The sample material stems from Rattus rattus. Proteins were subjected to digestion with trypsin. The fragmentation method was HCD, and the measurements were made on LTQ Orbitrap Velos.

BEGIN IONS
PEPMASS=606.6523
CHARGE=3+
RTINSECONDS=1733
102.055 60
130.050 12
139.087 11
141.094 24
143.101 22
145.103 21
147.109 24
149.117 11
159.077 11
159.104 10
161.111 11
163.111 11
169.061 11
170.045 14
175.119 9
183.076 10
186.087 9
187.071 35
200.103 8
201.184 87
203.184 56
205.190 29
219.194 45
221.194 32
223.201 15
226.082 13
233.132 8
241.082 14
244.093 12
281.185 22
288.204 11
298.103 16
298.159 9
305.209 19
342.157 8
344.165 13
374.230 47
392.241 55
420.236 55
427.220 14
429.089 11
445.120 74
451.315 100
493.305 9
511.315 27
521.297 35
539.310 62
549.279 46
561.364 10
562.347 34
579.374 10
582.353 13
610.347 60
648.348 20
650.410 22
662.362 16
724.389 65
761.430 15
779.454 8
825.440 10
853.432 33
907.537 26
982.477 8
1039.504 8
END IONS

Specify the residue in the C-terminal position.
The residue is lysine (K).

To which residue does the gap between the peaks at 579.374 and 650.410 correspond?
For a gap of 71.036, the match is alanine (A), with residue mass 71.037.

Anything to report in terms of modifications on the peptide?
The answer is yes: an iTRAQ 8-plex tag on the N-terminus and an iTRAQ 8-plex tag on K11.

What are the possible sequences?
(itraq8)-SFANEEGEAQK(itraq8)
Conf.: very strong, 99%

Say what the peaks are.
102.055 -> imm. E; 305.209 -> intact tag; 392.241 -> b1; 427.220 -> y9³⁺; 451.315 -> y1; 511.315 -> a2; 521.297 -> b2-H2O; 539.310 -> b2; 561.364 -> y2-H2O; 562.347 -> y2-NH3; 579.374 -> y2; 582.353 -> a3; 610.347 -> b3; 650.410 -> y3; 724.389 -> b4; 779.454 -> y4; 825.440 -> a5; 853.432 -> b5; 982.477 -> b6; 1039.504 -> b7